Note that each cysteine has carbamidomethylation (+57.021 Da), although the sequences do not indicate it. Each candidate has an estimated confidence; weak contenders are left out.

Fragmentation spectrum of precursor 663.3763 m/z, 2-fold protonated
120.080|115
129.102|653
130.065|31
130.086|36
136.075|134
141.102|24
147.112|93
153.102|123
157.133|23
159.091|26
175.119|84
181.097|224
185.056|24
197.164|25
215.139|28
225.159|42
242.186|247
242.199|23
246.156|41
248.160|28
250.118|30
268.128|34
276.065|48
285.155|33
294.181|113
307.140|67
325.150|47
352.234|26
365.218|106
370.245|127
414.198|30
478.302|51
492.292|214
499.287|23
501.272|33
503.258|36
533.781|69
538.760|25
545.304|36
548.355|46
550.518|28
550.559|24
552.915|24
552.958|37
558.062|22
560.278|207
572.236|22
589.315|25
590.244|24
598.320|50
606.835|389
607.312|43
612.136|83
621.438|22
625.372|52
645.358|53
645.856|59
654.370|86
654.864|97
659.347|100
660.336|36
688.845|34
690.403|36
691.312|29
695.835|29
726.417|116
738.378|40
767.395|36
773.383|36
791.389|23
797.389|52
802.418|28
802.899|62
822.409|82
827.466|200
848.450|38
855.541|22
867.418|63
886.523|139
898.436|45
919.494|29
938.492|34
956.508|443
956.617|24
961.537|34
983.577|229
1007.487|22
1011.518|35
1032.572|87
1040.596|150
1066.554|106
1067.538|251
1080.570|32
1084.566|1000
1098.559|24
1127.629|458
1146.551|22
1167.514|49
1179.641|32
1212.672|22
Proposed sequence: LKQETTFLAFK
Conf.: 99%
Chemical formula: C63H100N14O17
Calculated monoisotopic mass: 1324.7391 Da
Source protein: Integrator complex subunit 12 (INTS12, Q96CB8)
Taxon: Homo sapiens
Neutral mass: 1324.738 Da
Order taken from the database: none
Explained peaks: y1 (147.112), y2 (294.181), y3 (365.218), y4 (478.302), y5 (625.372), y6 (726.417), y7 (827.466), y8 (956.508), y9 (1084.566), y10 (1212.672), y10^2+ (606.835), b2 (242.186), b3 (370.245), b4 (499.287), b7 (848.450), b8 (961.537), b9 (1032.572), b10 (1179.641), y1-H2O (129.102), y1-NH3 (130.086), y8-H2O (938.492), y9-H2O (1066.554), y9-NH3 (1067.538), y9-H2O^2+ (533.781), y10-NH3^2+ (598.320), b2-NH3 (225.159), b3-H2O (352.234), prec-H2O^2+ (654.370), prec-NH3^2+ (654.864), F immonium (120.080)

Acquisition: Organism(s): Homo sapiens. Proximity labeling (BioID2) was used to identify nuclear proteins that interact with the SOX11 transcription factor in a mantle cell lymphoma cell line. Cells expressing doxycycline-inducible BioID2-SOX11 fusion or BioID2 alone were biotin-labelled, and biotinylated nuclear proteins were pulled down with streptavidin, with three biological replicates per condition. Sample conditions: strain: JVM2; material: nuclear protein extract; genotype: BioID2-SOX11 fusion; treatment: doxycycline 0.1 ug/mL and biotin 50 uM; time: 24 h; extract: streptavidin pull-down of biotinylated proteins. The peptides come from proteins digested with trypsin. For these measurements the instrument was Orbitrap Fusion Lumos and fragmentation was done by HCD.